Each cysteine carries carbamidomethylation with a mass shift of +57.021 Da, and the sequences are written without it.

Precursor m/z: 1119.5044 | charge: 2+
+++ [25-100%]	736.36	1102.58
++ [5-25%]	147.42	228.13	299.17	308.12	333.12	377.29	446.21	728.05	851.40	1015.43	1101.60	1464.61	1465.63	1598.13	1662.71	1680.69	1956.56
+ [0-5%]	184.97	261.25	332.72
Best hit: INAM(ox)ISQSTFDYDPSNYQK (90%)
Modified residues: oxidation on M4 | Molecular formula: C97H144N24O35S | Calculated monoisotopic mass: 2236.9947 Da | Precursor mass error: -0.2 ppm | Precursor neutral mass: 2236.994 Da
Fragment assignments:
ion	m/z
b2	228.13
b3	299.17
internal NAM(ox)	333.12
b4	446.21
y6	736.36

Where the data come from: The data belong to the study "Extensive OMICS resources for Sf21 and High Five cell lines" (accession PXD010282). Species listed for the study: Spodoptera frugiperda and Trichoplusia ni. The sample: strain: High Five; material: cells; extract: tryptic peptides, high pH reversed-phase prefractionated; method: MaxQuant Andromeda peak list, HCD FTMS. Digestion: trypsin. The peak lists were processed by MaxQuant, which moves fragments of known charge to their 1+ m/z.